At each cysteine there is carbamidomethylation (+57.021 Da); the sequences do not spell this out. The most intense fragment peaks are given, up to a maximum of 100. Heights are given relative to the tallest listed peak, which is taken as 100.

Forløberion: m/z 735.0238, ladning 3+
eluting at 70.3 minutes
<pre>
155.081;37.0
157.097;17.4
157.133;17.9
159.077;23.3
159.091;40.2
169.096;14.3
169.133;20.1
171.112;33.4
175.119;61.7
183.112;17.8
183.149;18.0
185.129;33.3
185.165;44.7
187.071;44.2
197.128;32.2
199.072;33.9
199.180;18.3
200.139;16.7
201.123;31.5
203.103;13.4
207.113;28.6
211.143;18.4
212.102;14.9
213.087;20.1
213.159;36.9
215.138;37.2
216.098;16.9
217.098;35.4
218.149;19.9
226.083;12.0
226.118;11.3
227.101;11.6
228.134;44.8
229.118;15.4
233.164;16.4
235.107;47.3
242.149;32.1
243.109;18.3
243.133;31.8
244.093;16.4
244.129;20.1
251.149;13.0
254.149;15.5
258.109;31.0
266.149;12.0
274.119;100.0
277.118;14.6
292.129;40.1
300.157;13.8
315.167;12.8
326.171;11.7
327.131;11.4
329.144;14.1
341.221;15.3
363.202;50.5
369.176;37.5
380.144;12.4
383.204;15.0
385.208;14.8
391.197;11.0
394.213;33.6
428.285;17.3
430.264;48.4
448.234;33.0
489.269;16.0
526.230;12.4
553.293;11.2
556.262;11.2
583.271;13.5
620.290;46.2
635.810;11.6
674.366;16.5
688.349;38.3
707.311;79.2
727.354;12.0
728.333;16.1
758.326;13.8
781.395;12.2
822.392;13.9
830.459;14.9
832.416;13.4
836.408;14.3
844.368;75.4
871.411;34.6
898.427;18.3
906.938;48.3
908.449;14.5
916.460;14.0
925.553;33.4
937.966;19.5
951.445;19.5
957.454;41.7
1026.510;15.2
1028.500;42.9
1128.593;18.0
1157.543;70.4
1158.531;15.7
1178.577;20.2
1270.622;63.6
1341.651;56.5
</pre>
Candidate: FSGVAGTNQALEALHSGDCLR
ID confidence: 0.99
Mods: only the fixed ones
Error: +0.4 ppm
Intensity explained: 42%
Bond coverage: 14 of 20
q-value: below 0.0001
Observed mass: 2202.050 Da
Stretches of unproven order: F1-S2, G6-Q9, G17-D18, C19-L20
Annotation: 175.119 (y1+), 207.113 (a2+), 217.098 (b2-H2O+), 226.118 (int(SGV-H2O)), 228.134 (int(GVA)), 235.107 (b2+), 244.129 (int(SGV)), 274.119 (b3-H2O+), 292.129 (b3+), 315.167 (int(SGVA)), 363.202 (a4+), 385.208 (int(ALEA)), 391.197 (b4+), 448.234 (y3+), 620.290 (y5+), 635.810 (y11++), 707.311 (y6+), 844.368 (y7+), 871.411 (y16++), 898.427 (y17-NH3++), 906.938 (y17++), 957.454 (y8+), 1028.500 (y9+), 1157.543 (y10+), 1158.531 (b12-NH3+), 1270.622 (y11+), 1341.651 (y12+)

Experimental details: In terms of species, the sample is from Phaeocystis antarctica. The protein sample was treated with trypsin for digestion. Instrument: Q Exactive.